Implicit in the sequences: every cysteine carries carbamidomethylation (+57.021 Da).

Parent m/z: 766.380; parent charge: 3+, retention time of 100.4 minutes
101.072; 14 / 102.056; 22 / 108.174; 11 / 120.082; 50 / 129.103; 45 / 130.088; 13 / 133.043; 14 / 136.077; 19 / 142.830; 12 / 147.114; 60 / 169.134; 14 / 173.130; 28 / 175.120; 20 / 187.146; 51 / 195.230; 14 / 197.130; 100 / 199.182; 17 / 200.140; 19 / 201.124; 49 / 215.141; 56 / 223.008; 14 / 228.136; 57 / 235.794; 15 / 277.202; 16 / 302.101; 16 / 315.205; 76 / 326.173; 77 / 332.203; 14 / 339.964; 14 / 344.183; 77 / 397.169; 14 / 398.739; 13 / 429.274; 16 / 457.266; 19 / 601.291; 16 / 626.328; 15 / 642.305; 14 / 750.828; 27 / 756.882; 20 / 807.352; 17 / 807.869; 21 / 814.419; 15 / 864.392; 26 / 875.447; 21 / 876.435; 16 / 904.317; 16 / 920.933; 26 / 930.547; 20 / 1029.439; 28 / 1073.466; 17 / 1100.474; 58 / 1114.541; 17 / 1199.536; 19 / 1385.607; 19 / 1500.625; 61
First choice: LTEILNLN(deam)GEVACQDSSHPAK
Reliability: 0.98
PTMs: deamidation on N8; Molecular formula: C96H157N27O36S; Theoretical neutral mass: 2296.1005 Da; Matched intensity: 69%; Measured neutral mass: 2296.118 Da; Order taken from the database: L1-T2, G9-E10, C13-D15, S16-H18, P19-A20
Fragment matches: 197.130: b2-H2O | 326.173: b3-H2O | 344.183: b3 | 315.205: y3 | 1500.625: y14 | 147.114: y1 | 1100.474: y10 | 228.136: int(LN) | 215.141: b2 | 187.146: a2 | 201.124: y2-NH3 | 129.103: y1-H2O | 1029.439: y9 | 750.828: y14²⁺ | 864.392: y16²⁺ | 920.933: y17²⁺ | 102.056: immonium E | 457.266: b4 | 1199.536: y11 | 1385.607: y13 | 200.140: y2-H2O | 807.352: y15²⁺ | 302.101: int(N(deam)GE) | 429.274: a4 | 626.328: y6 | 101.072: immonium Q | 133.043: immonium C(cam) | 130.088: y1-NH3

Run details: The analysed material came from Homo sapiens. Recorded for this sample: material: cell line. The proteins had been digested by trypsin. Dissociation method: HCD.